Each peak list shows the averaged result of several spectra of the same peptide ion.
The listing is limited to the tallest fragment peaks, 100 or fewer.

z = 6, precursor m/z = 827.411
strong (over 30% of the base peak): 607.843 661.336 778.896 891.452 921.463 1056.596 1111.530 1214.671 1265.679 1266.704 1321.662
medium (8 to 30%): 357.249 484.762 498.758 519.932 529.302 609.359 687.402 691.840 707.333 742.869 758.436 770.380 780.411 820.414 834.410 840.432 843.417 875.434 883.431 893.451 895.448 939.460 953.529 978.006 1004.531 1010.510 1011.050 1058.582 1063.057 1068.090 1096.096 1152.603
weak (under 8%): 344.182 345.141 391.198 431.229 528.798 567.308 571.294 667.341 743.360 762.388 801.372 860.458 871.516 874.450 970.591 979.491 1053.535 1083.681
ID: LPDAVIAC(cam)VGGGSNAIGMFADFINETDVGLIGVEPGGHGIETGEHGAPLK (60%) or another sequence or form (40%)
Peak identities: {"y16++": 778.90, "y19++": 921.46, "y22++": 1063.06, "y20++": 978.01, "y17++": 843.42, "y17-H2O++": 834.41, "b6": 609.36, "b8": 840.43, "y3": 357.25, "y24+++": 780.41, "y16-NH3++": 770.38, "b11": 1053.54, "y11-H2O++": 567.31, "internal NET": 345.14, "internal IET": 344.18}

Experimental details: Source organism: Escherichia coli. Tandem mass spectra were obtained by HCD.